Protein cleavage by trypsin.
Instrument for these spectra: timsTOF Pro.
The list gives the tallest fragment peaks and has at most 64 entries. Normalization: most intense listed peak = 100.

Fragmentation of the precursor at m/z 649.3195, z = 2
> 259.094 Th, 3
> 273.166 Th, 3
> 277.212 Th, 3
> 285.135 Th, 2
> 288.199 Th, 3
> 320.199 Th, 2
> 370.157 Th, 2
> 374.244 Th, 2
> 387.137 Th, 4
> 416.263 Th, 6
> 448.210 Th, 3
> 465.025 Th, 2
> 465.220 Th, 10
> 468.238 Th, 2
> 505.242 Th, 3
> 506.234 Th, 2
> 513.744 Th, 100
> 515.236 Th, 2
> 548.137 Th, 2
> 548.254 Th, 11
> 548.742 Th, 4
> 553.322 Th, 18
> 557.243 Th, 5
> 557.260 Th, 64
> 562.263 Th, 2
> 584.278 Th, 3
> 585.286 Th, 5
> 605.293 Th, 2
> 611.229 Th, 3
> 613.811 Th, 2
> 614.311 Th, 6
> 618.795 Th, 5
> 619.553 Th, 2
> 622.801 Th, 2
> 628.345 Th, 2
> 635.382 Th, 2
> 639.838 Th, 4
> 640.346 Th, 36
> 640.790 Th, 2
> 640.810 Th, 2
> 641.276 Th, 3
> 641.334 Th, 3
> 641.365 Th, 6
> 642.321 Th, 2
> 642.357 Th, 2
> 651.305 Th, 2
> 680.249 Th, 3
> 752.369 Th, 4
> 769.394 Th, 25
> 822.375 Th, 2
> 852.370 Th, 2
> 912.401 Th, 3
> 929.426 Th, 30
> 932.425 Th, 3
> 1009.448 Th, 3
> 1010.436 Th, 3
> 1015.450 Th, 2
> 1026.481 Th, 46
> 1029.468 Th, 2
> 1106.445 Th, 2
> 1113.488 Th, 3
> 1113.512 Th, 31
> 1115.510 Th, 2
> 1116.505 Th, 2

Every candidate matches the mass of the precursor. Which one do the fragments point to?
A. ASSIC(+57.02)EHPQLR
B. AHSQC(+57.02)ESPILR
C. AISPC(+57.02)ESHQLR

Option C. Count of matched b and y ions: 5 for A, 4 for B and 13 for C.

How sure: firm
Assigned peaks: 288.199: y2 +LR | 416.263: y3 +Q | 553.322: y4 +H | 640.346: y5 +S | 769.394: y6 +E | 929.426: y7 +C(+57.02) | 465.220: y7(2+) | 1026.481: y8 +P | 513.744: y8(2+) | 1113.512: y9 +S | 557.260: y9(2+) | 1010.436: b9 | 562.263: b10(2+) +L | 752.369: y6-NH3 | 912.401: y7-NH3 | 1009.448: y8-NH3 | 548.254: y9-H2O(2+) | 548.742: y9-NH3(2+) | 605.293: y10-NH3(2+) | 640.810: p-NH3(2+) | 611.229: int(PC(+57.02)ESH)